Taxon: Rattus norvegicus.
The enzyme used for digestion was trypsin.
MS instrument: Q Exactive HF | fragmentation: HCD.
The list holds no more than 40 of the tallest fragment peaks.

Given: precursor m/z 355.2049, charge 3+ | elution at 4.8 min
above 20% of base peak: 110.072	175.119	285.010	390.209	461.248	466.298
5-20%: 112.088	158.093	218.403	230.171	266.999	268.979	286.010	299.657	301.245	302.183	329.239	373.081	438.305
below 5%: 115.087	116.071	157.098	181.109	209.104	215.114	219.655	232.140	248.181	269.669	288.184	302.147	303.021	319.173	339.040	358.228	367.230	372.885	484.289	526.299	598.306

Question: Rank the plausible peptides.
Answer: (tmt)-VHHAASGR
Match confidence: 0.99

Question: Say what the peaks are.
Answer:
110.072,imm H
112.088,imm R-NH3
158.093,y1-NH3+
175.119,y1+
181.109,HA-CO internal
209.104,HA internal
215.114,y2-NH3+
230.171,cleaved tag
232.140,y2+
299.657,y6++
301.245,a1+
302.147,y3-NH3+
302.183,b3++
319.173,y3+
329.239,b1+
390.209,y4+
438.305,a2+
461.248,y5+
466.298,b2+
598.306,y6+

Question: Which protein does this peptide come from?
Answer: Galactose mutarotase (Galm, Q66HG4), residues 260 to 267.

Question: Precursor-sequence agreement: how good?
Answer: theoretical_mz=355.2035; error=+4.0 ppm.